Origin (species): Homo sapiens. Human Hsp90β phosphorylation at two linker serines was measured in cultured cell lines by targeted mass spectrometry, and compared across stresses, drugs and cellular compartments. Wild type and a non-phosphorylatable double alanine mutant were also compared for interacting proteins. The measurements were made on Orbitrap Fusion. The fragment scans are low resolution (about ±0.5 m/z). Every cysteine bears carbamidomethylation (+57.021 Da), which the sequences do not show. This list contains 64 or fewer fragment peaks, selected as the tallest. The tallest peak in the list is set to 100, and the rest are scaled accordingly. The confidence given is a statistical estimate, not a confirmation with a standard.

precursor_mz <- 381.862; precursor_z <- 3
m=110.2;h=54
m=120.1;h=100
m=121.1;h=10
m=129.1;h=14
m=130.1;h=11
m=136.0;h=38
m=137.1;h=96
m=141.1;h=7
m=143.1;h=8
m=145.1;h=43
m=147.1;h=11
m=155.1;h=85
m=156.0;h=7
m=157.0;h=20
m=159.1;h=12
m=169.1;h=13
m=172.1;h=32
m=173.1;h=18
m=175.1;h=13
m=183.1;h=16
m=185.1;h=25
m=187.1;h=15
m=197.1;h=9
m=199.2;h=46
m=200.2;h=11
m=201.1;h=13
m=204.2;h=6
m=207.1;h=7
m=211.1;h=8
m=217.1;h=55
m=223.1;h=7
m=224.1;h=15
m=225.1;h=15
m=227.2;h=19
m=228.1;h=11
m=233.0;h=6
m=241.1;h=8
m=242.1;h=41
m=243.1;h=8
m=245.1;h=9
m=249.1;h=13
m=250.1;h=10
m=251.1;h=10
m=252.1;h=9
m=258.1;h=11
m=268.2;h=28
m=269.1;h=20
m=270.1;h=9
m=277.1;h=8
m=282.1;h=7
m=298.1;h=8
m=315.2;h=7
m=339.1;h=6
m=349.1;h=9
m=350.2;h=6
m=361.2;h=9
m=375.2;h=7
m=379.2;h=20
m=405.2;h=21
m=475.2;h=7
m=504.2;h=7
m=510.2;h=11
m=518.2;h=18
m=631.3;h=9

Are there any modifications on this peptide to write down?
Yes, it is modified: a heavy SILAC label on K10.

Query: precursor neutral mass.
1142.564 Da, the result of (m/z minus 1.00728) times 3.

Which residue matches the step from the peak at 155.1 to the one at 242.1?
A difference of 87.0 is observed; it matches serine (S), residue mass 87.0.

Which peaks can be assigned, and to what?
155.1 y1 +K[+8.0142] | 242.1 y2 +S | 379.2 y3 +H | 510.2 y4 +M | 137.1 y1-H2O | 224.1 y2-H2O | 361.2 y3-H2O | 268.2 b3-H2O | 145.1 a2 | 258.1 a3 | 110.2 imm. H | 120.1 imm. F

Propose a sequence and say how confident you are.
TALNSFMHSK[+8.0142]
Certainty: 98%
Competing matches: none close

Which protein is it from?
Ribosome quality control complex subunit NEMF (NEMF, O60524), residues 1028 to 1037.

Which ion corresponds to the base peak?
The ion observed at m/z 120.1 is imm. F. It represents the immonium ion of phenylalanine.

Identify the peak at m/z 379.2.
m/z 379.2, ion y3, the last 3 residues (HSK), charge 1+.

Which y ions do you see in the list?
y1, y2, y3 and y4.